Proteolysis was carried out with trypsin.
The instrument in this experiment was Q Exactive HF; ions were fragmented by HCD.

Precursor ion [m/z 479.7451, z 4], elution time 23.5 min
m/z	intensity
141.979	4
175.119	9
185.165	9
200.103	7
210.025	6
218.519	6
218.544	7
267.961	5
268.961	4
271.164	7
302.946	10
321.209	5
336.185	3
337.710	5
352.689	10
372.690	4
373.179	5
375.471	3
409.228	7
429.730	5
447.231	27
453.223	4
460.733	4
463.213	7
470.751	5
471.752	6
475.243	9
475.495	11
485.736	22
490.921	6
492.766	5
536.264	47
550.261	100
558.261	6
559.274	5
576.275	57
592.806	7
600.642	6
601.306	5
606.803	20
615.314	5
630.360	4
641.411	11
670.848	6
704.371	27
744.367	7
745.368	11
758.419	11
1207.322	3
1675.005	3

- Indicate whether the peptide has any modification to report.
  No, nothing to report.

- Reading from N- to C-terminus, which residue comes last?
  Arginine, i.e. R.

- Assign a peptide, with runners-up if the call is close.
  1. IRRDEEGNEIKESNAR	firm, 99%

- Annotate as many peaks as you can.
  * 550.26 = b9++
* 576.28 = y5
* 447.23 = y4
* 704.37 = y6
* 485.74 = b8++
* 606.80 = b10++
* 475.50 = prec-H2O++++ iso1
* 352.69 = y6++
* 175.12 = y1
* 475.24 = prec-H2O++++
* 409.23 = y7++
* 271.16 = b4++
* 670.85 = b11++
* 558.26 = y5-H2O

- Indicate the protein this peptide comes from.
  RNA polymerase-associated protein LEO1 (LEO1, Q8WVC0), residues 424 to 439.

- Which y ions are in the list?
  y1, y4, y5, y6 and y7.

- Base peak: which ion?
  The peak at m/z 550.261 is b9++: the first 9 residues (IRRDEEGNE), charge 2+.